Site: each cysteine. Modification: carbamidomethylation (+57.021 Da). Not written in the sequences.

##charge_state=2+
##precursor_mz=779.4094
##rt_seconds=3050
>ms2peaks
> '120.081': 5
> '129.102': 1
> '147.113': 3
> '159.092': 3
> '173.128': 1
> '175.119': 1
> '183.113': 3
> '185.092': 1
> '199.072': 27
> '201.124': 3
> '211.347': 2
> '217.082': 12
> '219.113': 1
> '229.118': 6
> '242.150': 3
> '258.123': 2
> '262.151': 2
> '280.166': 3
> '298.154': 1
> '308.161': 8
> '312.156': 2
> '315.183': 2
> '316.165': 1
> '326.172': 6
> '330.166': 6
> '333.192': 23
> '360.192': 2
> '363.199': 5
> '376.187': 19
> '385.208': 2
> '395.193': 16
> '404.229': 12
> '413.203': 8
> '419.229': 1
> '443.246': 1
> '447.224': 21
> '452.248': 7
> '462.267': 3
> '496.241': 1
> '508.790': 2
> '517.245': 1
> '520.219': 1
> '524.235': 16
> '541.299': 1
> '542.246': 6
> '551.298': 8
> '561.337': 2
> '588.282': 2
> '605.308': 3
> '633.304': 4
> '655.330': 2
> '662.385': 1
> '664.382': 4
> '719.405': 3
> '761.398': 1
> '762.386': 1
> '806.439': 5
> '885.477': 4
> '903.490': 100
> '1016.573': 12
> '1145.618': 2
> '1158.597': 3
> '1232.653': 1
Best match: [Gln->pyro-Glu]-QTLSELPSGTVVTSR
ID confidence: 99%
Competing matches: none
Modified residues: cyclisation to pyroglutamate on the N-terminus
Elemental formula: C66H112N18O25
Theoretical neutral mass: 1556.8046 Da
Backbone bonds with an ion: 12 of 14
Species: Synechocystis sp.
Neutral mass: 1556.804 Da
Residues the ladder does not order: Q1-L3
Matched peaks: int LS-CO (173.128); y1 (175.119); int LS-H2O (183.113); a2 (185.092); int SE-H2O (199.072); int LS (201.124); int SE (217.082); y2 (262.151); b3-H2O (308.161); int LSE-H2O (312.156); b3 (326.172); int LSE (330.166); y3 (363.199); a4 (385.208); b4-H2O (395.193); b4 (413.203); y9-H2O^2+ (443.246); y9^2+ (452.248); y4 (462.267); y10^2+ (508.790); b5-H2O (524.235); int PSGTVV (541.299); b5 (542.246); y5 (561.337); b6 (655.330); y6 (662.385); y7 (719.405); y8 (806.439); y9-H2O (885.477); y9 (903.490); y10 (1016.573); y11 (1145.618); y12 (1232.653)

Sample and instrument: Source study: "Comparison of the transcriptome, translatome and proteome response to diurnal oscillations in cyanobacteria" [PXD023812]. Species of origin: Synechocystis sp. PCC 6803 substr. GT-I. Conditions of this sample: strain: PCC 6803 substrain GT-I; material: cells; medium: BG-11; setting: turbidostat photobioreactor, artificial day-night light regime, 7% CO2. Digest: trypsin. Precursors were fragmented using HCD; instrument: Q Exactive HF.